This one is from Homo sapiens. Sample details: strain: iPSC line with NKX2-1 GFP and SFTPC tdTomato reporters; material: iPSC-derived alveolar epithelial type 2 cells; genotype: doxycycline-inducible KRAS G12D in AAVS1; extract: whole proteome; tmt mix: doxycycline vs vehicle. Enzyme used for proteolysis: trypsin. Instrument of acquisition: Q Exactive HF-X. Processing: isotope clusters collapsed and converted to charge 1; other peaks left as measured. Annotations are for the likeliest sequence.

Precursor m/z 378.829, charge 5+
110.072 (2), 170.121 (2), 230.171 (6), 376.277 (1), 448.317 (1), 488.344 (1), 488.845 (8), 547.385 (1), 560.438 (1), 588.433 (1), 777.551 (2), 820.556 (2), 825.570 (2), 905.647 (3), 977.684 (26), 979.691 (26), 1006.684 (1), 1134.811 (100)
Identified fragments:
H immonium: 110.072
whole tag: 230.171
Top hit: [TMT6plex]-HEDVK[TMT6plex]QYK[TMT6plex]R
Probability: 60%